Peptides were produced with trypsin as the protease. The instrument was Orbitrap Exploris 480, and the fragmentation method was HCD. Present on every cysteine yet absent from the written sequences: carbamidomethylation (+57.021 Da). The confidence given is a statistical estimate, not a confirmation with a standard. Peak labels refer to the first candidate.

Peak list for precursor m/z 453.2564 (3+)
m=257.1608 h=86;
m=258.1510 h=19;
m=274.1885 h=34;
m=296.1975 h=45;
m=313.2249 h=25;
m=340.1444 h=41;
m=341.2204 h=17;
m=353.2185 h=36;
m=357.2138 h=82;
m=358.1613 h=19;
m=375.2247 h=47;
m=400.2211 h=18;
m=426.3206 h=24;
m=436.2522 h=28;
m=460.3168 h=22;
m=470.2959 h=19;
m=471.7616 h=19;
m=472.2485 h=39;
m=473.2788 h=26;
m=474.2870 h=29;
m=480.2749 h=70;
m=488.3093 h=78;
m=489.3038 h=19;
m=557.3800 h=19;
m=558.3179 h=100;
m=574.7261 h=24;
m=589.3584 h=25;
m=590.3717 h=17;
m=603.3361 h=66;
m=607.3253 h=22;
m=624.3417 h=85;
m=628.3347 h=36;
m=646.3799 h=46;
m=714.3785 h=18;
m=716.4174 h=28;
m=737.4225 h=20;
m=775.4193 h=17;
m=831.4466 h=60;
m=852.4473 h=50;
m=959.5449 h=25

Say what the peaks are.
357.21 = y3-H2O, 358.16 = internal DIE, 375.22 = y3, 400.22 = internal GVKD, 470.30 = y4-H2O, 471.76 = y8-NH3++, 480.27 = y8++, 488.31 = y4, 558.32 = y10++, 603.34 = y5, 624.34 = b6-H2O, 716.42 = y6, 737.42 = b7-H2O, 831.45 = y7, 852.45 = b8-H2O, 959.54 = y8

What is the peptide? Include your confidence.
ELGVKDLDIEVK [0.99]

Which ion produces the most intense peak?
The annotation at m/z 558.3179 is y10++, which stands for the last 10 residues (GVKDLDIEVK), charge 2+.

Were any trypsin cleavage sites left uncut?
1, after K5.

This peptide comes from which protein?
AsmA family protein (MXAN_0182, Q1DFV8), residues 191 to 202.